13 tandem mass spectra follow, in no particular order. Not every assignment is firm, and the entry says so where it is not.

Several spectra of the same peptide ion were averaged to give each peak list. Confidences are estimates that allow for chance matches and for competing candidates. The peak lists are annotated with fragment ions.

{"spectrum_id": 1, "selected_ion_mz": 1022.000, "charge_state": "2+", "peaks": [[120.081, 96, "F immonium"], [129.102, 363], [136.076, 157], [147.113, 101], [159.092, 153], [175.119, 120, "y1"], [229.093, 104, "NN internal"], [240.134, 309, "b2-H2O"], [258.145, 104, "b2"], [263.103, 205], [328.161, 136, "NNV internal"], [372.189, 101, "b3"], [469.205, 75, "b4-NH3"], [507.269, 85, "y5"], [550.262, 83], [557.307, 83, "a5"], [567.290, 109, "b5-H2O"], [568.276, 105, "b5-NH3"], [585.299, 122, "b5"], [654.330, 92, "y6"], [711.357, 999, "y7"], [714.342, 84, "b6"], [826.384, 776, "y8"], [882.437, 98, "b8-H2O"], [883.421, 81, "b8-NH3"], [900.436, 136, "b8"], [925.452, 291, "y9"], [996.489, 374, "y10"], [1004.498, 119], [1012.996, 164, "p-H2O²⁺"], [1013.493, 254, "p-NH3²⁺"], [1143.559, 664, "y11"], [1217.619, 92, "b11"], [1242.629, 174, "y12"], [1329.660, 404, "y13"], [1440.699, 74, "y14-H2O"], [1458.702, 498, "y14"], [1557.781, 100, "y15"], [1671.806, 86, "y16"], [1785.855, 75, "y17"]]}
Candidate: EKNNVESVFAVN[+0.9840]GFGFAGR, probability 0.99
Explained intensity: 86% | From protein: Multidrug efflux pump subunit AcrB (acrB, P31224) | Residues the ladder does not order: E1-K2, G15-G18

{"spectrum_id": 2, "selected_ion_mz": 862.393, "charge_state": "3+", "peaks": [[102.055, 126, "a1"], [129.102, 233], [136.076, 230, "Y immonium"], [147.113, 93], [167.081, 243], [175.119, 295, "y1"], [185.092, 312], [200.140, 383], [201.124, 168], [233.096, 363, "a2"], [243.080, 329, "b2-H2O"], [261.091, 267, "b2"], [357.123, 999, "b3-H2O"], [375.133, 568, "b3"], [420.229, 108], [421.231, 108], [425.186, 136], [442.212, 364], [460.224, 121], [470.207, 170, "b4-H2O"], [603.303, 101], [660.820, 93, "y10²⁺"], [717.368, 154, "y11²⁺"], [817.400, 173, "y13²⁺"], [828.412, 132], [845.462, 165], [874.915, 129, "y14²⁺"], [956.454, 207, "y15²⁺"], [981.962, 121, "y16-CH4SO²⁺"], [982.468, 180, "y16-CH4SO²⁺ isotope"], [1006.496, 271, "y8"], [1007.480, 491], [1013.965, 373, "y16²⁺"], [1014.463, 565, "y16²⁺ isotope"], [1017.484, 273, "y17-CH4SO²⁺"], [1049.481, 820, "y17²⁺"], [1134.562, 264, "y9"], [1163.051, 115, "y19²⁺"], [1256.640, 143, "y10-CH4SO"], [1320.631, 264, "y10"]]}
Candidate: EMNIADYDAELWQAM[+15.9949]EQEKVR, probability 0.99
Explained intensity: 70% | From protein: Serine hydroxymethyltransferase (glyA, P0A825) | Residues the ladder does not order: E1-M2, A9-E10, A14-V20

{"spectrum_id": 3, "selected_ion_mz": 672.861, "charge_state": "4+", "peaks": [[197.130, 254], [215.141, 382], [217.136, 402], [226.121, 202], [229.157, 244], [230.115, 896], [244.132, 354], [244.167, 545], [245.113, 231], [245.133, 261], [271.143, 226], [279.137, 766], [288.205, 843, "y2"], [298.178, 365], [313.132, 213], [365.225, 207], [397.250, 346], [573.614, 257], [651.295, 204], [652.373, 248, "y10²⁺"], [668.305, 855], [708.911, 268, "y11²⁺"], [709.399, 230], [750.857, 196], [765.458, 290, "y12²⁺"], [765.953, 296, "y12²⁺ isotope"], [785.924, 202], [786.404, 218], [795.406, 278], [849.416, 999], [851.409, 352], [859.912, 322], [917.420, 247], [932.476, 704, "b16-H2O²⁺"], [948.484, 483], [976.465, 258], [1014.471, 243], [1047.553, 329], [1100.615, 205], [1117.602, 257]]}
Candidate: EKSVEELNTELLNLLREQFN[+0.9840]LR, probability 0.45; else EKSVEELNTELLN[+0.9840]LLREQFNLR, probability 0.10
The site of the modification is ambiguous.

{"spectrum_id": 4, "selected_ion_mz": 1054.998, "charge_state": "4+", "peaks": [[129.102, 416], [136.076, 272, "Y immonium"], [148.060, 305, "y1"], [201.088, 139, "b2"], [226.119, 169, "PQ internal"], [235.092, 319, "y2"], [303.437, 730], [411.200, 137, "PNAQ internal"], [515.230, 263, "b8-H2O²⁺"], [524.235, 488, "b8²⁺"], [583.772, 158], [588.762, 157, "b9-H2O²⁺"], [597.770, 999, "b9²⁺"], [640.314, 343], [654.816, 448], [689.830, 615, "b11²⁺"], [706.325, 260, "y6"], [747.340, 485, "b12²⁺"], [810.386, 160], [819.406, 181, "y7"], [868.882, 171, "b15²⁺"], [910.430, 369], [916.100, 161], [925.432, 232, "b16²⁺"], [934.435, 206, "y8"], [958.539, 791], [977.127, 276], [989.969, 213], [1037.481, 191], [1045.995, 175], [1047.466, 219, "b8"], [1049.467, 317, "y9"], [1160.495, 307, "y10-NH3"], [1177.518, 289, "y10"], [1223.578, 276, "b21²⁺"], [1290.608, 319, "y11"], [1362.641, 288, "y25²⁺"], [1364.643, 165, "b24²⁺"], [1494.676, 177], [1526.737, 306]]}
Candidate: EAYFQRHDFIAN[+0.9840]GGELKPQENPNAQAIQDDLKDIDSE, probability 0.90
Explained intensity: 61% | From protein: Intermembrane phospholipid transport system lipoprotein MlaA (mlaA, P76506) | Residues the ladder does not order: E1-A2, Y3-D8, I10-A11, G13-E15, K17-N21, P22-A24, Q25-A26, K32-D35

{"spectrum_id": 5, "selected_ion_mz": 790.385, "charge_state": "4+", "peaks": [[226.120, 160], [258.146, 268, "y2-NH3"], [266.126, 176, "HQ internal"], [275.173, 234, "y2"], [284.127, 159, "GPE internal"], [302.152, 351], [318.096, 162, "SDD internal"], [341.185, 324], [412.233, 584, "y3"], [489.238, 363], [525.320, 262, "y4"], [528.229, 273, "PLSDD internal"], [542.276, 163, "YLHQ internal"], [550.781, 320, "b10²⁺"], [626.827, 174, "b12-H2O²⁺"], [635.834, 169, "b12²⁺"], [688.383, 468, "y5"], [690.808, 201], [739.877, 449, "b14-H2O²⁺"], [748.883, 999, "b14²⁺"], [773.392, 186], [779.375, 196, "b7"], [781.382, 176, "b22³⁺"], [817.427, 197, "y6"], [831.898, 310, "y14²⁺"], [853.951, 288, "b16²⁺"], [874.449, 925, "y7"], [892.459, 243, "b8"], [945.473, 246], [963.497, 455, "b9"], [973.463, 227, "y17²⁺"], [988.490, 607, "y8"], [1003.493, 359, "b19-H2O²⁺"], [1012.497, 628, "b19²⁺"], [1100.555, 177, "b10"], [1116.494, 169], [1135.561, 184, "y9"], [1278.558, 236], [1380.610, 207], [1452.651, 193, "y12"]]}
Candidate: ELEGHNVLAHLGPEPLSDDFNGEYLHQK, probability 0.99
Explained intensity: 80% | Residues the ladder does not order: E1-V7, P13-E14, P15-L16, S17-D19, Q27-K28

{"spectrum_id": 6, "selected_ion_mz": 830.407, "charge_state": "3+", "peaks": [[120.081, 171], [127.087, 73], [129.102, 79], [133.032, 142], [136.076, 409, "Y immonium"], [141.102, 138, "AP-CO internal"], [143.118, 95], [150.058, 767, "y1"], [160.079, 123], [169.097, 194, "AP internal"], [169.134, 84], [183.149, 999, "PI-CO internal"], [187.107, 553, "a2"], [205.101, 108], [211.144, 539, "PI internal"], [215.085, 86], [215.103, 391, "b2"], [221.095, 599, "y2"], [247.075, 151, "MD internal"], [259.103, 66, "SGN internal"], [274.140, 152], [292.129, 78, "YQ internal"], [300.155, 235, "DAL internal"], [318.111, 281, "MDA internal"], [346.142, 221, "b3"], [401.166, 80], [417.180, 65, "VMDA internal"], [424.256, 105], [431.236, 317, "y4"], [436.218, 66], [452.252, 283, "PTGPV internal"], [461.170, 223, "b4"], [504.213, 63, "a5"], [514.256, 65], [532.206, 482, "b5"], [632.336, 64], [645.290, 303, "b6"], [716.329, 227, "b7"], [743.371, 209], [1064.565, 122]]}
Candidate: DVMDALAPTGPVYQAGTLSGNPIAM, probability 0.90
Explained intensity: 81% | From protein: Glutamate-1-semialdehyde 2,1-aminomutase (hemL, P23893) | Residues the ladder does not order: D1-V2, P8-N21, P22-I23

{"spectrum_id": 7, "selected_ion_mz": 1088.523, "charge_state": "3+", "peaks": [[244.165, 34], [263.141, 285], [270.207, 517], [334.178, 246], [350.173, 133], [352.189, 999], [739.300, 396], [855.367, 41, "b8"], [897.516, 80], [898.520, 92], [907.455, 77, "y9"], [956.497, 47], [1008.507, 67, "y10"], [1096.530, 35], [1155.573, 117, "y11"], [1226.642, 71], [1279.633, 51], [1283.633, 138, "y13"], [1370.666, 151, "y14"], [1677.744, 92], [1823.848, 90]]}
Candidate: EAEGSHIMLGAQN[+0.9840]VDLNLSGAFTGETSAAMLK, probability 0.45; else EAEGSHIMLGAQNVDLN[+0.9840]LSGAFTGETSAAMLK, probability 0.40
The site of the modification is ambiguous.
From protein: Triosephosphate isomerase (tpiA, P0A858)

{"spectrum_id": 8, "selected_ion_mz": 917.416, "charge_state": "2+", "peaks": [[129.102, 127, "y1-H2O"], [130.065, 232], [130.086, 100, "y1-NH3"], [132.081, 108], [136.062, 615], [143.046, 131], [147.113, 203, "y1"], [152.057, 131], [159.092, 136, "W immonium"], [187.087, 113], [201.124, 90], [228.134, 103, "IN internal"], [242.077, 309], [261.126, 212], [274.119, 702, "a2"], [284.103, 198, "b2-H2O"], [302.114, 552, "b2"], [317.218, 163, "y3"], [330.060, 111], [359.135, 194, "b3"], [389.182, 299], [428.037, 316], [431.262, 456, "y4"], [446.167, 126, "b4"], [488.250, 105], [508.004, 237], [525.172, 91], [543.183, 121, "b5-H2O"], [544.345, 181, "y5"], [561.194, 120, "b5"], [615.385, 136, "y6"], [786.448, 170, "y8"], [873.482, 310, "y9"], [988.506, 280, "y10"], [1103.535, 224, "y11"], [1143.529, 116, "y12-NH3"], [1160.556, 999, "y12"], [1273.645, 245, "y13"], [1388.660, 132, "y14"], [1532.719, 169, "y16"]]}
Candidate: DWGSDLGDDSGNAINGIK, probability 0.99
Explained intensity: 67% | From protein: Nucleoside-specific channel-forming protein Tsx (tsx, P0A927) | Residues the ladder does not order: D1-W2, G11-N12, G16-I17

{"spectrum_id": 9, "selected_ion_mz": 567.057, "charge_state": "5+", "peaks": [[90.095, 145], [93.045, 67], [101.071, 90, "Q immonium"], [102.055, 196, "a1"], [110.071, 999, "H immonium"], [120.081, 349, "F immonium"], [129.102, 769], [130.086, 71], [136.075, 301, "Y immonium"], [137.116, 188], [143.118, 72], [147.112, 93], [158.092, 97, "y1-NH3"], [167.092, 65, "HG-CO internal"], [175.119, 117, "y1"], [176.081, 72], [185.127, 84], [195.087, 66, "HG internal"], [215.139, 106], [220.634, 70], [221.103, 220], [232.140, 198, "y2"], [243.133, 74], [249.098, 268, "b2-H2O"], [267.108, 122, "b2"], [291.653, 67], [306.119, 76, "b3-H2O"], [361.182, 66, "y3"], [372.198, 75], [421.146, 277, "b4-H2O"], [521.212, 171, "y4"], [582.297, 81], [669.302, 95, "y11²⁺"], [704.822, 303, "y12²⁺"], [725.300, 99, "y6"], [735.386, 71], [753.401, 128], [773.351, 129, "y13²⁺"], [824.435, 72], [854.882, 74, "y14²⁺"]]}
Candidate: EHGDLKENAEYHAAREQQGFC[+57.0215]EGR, probability 0.90
Explained intensity: 62% | From protein: Transcription elongation factor GreA (greA, P0A6W5) | Residues the ladder does not order: E1-H2, G3-E10, A14-Q18, G19-F20

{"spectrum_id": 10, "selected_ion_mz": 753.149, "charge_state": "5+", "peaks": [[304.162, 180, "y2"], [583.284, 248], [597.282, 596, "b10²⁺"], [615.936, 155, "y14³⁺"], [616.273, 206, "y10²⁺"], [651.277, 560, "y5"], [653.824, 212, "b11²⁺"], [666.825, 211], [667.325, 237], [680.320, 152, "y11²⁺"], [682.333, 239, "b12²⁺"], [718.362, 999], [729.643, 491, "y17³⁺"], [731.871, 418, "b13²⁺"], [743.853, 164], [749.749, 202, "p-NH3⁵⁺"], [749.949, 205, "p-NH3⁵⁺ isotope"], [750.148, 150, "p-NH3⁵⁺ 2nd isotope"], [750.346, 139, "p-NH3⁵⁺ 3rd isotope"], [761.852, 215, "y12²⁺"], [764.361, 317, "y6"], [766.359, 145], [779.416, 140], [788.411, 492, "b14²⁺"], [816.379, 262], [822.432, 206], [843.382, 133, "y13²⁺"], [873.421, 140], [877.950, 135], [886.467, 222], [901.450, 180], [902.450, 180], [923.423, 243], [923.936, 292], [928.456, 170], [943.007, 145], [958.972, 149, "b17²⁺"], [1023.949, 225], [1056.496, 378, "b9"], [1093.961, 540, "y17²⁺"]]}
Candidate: ELREQVGDEHIGVIPEDC[+57.0215]YYKDQSHLSMEER, probability 0.99
Explained intensity: 57% | From protein: Uridine kinase (udk, P0A8F4) | Residues the ladder does not order: E1-E9, P15-D17, D22-H25, S27-E29, E30-R31

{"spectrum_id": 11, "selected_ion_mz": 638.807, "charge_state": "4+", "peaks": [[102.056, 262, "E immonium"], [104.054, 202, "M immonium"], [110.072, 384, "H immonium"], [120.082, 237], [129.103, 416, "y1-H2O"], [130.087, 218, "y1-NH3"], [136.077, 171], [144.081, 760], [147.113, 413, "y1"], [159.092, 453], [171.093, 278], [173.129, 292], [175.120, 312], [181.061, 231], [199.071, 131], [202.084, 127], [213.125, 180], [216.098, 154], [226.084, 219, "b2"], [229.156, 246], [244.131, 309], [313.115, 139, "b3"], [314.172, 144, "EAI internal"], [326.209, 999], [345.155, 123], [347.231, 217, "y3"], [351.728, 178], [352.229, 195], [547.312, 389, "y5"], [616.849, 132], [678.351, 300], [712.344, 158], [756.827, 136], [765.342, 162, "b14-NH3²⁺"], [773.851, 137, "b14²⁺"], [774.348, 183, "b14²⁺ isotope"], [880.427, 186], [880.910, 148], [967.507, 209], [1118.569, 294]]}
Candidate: E[-18.0106]NSQEAHEAIRPSDVNVM[+15.9949]AESLK, probability 0.90
Explained intensity: 33% | From protein: DNA topoisomerase 1 (topA, P06612) | Residues the ladder does not order: E1-N2, Q4-D14, V15-M18, A19-E20, S21-L22

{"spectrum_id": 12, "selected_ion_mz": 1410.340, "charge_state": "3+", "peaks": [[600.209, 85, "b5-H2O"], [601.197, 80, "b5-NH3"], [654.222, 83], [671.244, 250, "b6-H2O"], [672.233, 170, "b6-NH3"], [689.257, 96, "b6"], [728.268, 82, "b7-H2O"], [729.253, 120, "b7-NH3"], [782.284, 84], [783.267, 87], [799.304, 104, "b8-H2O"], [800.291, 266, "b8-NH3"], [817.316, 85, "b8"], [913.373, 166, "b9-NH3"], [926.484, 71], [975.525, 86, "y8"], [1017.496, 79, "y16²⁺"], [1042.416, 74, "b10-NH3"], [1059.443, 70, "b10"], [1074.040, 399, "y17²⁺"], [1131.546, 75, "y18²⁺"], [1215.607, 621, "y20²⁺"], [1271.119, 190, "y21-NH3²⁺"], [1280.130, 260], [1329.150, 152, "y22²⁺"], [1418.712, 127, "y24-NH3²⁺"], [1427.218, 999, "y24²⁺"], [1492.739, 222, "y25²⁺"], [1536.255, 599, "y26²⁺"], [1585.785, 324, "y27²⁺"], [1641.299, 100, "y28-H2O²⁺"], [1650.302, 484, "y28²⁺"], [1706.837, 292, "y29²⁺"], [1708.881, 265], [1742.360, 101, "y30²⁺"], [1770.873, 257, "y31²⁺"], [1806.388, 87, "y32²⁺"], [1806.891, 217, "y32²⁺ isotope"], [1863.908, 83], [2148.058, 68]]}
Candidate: EEMNNAGAIEVSMPVVQPADLWQESGRWEQYGPELLR, probability 0.90
Explained intensity: 88% | From protein: Proline--tRNA ligase (proS, P16659) | Residues the ladder does not order: E1-N5, P14-V15, V16-Q17, P18-A19, W22-E29, Q30-R37

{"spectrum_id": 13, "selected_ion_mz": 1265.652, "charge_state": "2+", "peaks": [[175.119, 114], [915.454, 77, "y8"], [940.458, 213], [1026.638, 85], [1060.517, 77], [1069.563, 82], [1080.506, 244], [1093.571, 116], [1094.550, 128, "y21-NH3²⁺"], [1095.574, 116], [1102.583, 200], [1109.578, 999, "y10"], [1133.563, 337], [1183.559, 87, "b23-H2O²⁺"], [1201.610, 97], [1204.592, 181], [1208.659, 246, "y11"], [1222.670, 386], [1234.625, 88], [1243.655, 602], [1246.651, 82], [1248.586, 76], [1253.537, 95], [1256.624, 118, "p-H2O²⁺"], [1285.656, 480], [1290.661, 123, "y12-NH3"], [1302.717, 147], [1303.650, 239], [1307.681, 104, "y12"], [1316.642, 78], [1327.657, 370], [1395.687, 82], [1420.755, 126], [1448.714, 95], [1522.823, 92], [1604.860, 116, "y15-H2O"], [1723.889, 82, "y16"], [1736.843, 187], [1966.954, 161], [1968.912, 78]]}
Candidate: DPLPGAQQTVN[+0.9840]TVVPPSLSAHC[+57.0215]LK, probability 0.60

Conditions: Sample source (organism): Escherichia coli. Precursors were fragmented using HCD.